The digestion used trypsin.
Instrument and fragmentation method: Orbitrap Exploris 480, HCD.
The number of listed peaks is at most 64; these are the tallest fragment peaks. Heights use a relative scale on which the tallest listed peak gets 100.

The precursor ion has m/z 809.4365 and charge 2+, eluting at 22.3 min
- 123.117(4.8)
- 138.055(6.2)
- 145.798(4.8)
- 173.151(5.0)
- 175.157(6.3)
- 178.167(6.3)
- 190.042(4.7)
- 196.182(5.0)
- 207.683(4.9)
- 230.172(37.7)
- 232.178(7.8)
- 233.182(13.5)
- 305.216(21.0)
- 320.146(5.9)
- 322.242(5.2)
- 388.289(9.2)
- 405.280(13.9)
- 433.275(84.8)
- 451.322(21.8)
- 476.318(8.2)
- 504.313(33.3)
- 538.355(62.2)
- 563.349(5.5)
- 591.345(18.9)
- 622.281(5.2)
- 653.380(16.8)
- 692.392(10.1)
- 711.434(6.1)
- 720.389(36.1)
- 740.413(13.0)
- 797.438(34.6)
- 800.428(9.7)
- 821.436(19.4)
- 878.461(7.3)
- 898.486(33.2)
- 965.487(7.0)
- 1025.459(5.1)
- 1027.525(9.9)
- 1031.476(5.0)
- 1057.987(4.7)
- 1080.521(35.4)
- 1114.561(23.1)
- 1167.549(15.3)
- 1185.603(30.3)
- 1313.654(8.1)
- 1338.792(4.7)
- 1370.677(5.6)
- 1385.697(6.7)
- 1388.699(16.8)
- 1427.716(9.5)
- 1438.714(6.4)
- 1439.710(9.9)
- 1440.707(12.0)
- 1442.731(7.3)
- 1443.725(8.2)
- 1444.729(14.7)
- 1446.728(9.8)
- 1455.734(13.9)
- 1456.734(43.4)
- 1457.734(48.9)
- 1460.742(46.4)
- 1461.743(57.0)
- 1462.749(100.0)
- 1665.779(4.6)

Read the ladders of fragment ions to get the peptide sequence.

With m/z 809.4365 and charge 2+, the precursor has a neutral mass of 1616.858 Da.

Reading from the C-terminal end, the y series starts at water plus a proton (19.018):
y1 451.322: +432.304 = K(+304.21)
y2 538.355: +87.033 = S
y3 653.380: +115.025 = D
y4 740.413: +87.033 = S
y5 797.438: +57.025 = G
y6 898.486: +101.048 = T
y7 1027.525: +129.039 = E
y8 1114.561: +87.036 = S
y9 1185.603: +71.042 = A
The last y ion falls 432.26 short of MH+, which corresponds to Q with the terminal +304.21

b ions read from the N-terminal end; the starting point is a proton (1.007):
b1 433.275: +432.268 = Q with the terminal +304.21
b2 504.313: +71.038 = A
b3 591.345: +87.032 = S
b4 720.389: +129.044 = E
b5 821.436: +101.047 = T
b6 878.461: +57.025 = G
b7 965.487: +87.026 = S
b8 1080.521: +115.034 = D
b9 1167.549: +87.028 = S
What is left from the last b ion to MH+ less water: 432.31 = K(+304.21)

Match: (+304.21)-QASETGSDSK(+304.21), calculated mass 1616.850 Da.

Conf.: almost certain, 99%
Assignments: 451.322 y1 | 538.355 y2 | 653.380 y3 | 740.413 y4 | 797.438 y5 | 898.486 y6 | 1027.525 y7 | 1114.561 y8 | 1185.603 y9 | 433.275 b1 | 504.313 b2 | 591.345 b3 | 720.389 b4 | 821.436 b5 | 878.461 b6 | 965.487 b7 | 1080.521 b8 | 1167.549 b9 | 405.280 a1 | 476.318 a2 | 563.349 a3 | 692.392 a4 | 800.428 precursor-H2O^2+ | 305.216 whole tag